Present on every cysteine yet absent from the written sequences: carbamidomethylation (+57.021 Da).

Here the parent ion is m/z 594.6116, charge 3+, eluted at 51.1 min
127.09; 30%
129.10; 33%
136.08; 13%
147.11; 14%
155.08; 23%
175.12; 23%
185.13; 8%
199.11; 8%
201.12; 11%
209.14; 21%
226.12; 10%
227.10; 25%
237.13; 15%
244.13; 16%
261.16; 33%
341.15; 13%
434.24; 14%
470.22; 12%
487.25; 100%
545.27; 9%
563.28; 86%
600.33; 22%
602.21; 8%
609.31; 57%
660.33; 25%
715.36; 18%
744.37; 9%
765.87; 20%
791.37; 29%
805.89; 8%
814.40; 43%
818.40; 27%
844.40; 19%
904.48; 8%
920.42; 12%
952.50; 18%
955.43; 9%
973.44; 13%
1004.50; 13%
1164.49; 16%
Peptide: EPKPEPMEEDLPENK (confidence 99%)
Modifications: none
Molecular formula: C76H120N18O29S
Backbone bonds with an ion: 8 of 14
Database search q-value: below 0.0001
Source protein: Stress-induced-phosphoprotein 1 (Stip1, Q60864)
Protein positions: 208-222
Organism: Mus musculus
Measured neutral mass: 1780.813 Da
Stretches of unproven order: E1-P2, K3-M7, P12-E13
Ions assigned: 129.10 y1-H2O, 147.11 y1, 199.11 a2, 227.10 b2, 244.13 y4 2+, 261.16 y2, 341.15 internal PEN, 434.24 b4-H2O, 470.22 y4-NH3, 487.25 y4, 563.28 b5-H2O, 600.33 y5, 602.21 internal PMEED, 660.33 b6-H2O, 715.36 y6, 791.37 b7-H2O, 844.40 y7, 920.42 b8-H2O, 955.43 y8-H2O, 973.44 y8, 1164.49 b10-H2O

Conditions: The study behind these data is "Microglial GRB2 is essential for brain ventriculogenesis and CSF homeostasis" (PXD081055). Sample organism: Mus musculus. Whole brain lysed in RIPA, reduced, alkylated, chloroform/methanol precipitated, LysC/trypsin digested, C18 desalted; nanoLC (nanoACQUITY C18, 180 min gradient) on Q Exactive Plus, data-dependent top-20 HCD, label-free quantification. Experimental condition: material: whole brain; genotype: wild type (Grb2 fl/fl control). Digested with trypsin. Which instrument and fragmentation? Q Exactive Plus and HCD.